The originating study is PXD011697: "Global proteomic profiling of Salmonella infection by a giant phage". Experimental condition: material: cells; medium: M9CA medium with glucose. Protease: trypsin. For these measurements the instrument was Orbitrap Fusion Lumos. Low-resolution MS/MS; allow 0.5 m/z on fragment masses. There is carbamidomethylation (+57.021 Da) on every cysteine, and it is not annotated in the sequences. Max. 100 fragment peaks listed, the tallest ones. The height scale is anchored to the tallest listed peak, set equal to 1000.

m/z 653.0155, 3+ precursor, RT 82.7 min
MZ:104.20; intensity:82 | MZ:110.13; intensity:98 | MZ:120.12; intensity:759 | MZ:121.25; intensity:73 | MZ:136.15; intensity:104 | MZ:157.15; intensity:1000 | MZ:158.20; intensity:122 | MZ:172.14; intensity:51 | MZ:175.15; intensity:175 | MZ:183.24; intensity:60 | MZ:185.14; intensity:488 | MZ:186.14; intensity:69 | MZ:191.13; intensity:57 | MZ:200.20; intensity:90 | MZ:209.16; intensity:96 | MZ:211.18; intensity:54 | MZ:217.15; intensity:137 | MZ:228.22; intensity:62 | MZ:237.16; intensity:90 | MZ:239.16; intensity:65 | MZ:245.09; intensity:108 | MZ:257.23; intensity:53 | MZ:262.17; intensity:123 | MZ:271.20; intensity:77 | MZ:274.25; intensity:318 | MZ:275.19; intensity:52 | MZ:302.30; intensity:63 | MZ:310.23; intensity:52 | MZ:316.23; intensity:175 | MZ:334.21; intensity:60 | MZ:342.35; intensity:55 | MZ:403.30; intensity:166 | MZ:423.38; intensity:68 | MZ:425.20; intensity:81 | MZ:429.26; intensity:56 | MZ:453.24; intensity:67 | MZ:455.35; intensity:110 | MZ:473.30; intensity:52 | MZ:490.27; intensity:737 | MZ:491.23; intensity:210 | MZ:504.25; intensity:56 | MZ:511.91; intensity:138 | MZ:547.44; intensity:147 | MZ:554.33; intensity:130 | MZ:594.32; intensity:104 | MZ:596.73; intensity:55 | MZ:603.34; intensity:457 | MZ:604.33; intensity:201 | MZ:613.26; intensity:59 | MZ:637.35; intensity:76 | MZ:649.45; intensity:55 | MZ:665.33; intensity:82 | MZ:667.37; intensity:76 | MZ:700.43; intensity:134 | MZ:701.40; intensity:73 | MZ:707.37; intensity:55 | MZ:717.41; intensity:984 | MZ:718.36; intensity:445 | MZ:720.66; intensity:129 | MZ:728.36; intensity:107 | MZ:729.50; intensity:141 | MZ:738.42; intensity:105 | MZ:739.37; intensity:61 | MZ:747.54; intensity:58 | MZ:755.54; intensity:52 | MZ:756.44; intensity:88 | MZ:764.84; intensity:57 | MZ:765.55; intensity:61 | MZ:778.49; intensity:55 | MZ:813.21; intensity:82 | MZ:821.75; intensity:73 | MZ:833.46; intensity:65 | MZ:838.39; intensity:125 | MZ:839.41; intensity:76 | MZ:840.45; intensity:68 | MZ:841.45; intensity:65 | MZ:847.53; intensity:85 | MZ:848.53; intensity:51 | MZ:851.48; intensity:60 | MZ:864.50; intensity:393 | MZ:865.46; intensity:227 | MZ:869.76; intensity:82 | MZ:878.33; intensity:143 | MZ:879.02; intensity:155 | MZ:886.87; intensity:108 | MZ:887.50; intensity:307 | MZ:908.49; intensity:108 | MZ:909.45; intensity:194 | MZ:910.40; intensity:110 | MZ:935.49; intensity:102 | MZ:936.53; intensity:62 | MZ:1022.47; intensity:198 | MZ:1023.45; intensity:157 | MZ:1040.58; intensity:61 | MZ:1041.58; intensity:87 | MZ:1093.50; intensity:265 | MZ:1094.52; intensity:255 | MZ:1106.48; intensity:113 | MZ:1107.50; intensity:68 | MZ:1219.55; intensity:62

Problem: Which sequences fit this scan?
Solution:
* AIMIAHTLGNAFNLSEVR (0.99)

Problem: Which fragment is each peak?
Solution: 175.15 -> y1, 274.25 -> y2, 403.30 -> y3, 490.27 -> y4, 603.34 -> y5, 302.30 -> y5^2, 717.41 -> y6, 864.50 -> y7, 935.49 -> y8, 1106.48 -> y10, 729.50 -> y13^2, 764.84 -> y14^2, 886.87 -> y16^2, 185.14 -> b2, 316.23 -> b3, 429.26 -> b4, 637.35 -> b6, 738.42 -> b7, 851.48 -> b8, 908.49 -> b9, 1022.47 -> b10, 511.91 -> b10^2, 1093.50 -> b11, 547.44 -> b11^2, 257.23 -> y2-NH3, 473.30 -> y4-NH3, 700.43 -> y6-NH3, 157.15 -> a2 or y1-H2O, 104.20 -> imm M, 110.13 -> imm H, 120.12 -> imm F, 491.23 -> y4+i, 604.33 -> y5+i, 701.40 -> y6-NH3+i, 718.36 -> y6+i, 739.37 -> b7+i, 865.46 -> y7+i, 936.53 -> y8+i, 1023.45 -> b10+i, 1107.50 -> y10+i

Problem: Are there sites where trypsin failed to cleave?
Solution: Zero.

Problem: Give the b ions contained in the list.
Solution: b2, b3, b4, b6, b7, b8, b9, b10 and b11.